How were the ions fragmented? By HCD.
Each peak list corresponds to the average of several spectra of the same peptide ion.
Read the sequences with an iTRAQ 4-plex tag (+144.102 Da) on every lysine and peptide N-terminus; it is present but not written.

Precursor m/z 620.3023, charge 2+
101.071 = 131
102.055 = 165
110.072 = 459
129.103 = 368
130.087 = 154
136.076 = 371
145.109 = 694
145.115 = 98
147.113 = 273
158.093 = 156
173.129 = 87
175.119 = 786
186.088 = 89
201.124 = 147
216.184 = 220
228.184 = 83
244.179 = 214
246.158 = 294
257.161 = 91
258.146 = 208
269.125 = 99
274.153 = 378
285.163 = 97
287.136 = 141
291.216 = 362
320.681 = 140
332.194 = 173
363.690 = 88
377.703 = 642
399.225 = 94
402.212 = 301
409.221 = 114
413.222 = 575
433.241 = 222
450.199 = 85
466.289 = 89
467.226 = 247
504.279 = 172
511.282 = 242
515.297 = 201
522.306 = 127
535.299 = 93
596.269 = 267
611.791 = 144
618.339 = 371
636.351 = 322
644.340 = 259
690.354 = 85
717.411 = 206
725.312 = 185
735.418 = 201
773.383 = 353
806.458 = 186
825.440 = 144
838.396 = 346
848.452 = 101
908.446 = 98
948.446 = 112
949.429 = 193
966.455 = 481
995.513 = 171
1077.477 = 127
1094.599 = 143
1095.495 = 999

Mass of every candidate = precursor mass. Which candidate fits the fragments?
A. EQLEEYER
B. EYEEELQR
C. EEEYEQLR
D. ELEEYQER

Candidate A.

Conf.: 0.99
Matched peaks: y1 at 175.119, y3 at 467.226, y4 at 596.269, y5 at 725.312, y6 at 838.396, y7 at 966.455, b1 at 274.153, b2 at 402.212, b3 at 515.297, b4 at 644.340, b5 at 773.383, y1-NH3 at 158.093, y2-NH3 at 287.136, y3-NH3 at 450.199, y7-H2O at 948.446, y7-NH3 at 949.429, a1 at 246.158, parent-NH3^2+ at 611.791, immonium Q at 101.071, immonium E at 102.055, immonium Y at 136.076, whole tag at 145.109